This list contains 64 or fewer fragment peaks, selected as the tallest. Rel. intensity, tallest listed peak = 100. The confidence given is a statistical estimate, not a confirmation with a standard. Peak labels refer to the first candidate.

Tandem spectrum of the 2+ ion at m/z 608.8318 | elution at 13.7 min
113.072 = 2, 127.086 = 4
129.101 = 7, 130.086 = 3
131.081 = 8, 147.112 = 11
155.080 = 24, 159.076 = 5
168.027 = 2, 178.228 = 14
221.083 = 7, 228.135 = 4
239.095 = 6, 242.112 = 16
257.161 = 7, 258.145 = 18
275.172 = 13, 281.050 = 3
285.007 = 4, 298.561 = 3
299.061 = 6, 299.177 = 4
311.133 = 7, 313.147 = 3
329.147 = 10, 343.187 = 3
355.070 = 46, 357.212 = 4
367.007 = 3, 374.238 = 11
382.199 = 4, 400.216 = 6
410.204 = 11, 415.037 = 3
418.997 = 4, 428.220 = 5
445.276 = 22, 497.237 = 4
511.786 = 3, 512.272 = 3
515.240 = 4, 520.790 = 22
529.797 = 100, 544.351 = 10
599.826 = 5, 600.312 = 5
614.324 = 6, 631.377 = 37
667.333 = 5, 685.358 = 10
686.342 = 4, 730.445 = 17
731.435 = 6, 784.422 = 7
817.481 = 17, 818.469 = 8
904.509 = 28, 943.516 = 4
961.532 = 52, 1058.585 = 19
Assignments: {"529.797": "y(11)²⁺", "961.532": "y(10)", "631.377": "y(6)", "904.509": "y(9)", "155.080": "int(PG)", "445.276": "y(4)", "520.790": "y(11)-H2O²⁺", "1058.585": "y(11)", "258.145": "y(2)-NH3", "730.445": "y(7)", "817.481": "y(8)", "242.112": "int(PGS)", "275.172": "y(2)", "147.112": "y(1)", "374.238": "y(3)", "329.147": "int(PGSS)", "544.351": "y(5)", "131.081": "a(2)", "129.101": "y(1)-H2O", "257.161": "y(2)-H2O", "599.826": "precursor-H2O²⁺", "159.076": "b(2)", "600.312": "precursor-NH3²⁺", "943.516": "y(10)-H2O", "228.135": "a(3)", "357.212": "y(3)-NH3", "127.086": "int(PG-CO)", "313.147": "b(4)", "130.086": "y(1)-NH3"}
First choice: GTPGSSVSVAVQK
Certainty: 0.99
Modifications: none; Molecular formula: C51H89N15O19; Share of listed intensity explained: 71%; Backbone bonds with an ion: 11 of 12; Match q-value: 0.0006

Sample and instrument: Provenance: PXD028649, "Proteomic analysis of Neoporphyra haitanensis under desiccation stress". The analysed material came from Pyropia haitanensis. Experimental condition: material: thalli; treatment: hydrated (control). Peptides were generated by digestion with trypsin. Fragmentation by HCD; spectra measured on Orbitrap Fusion Lumos.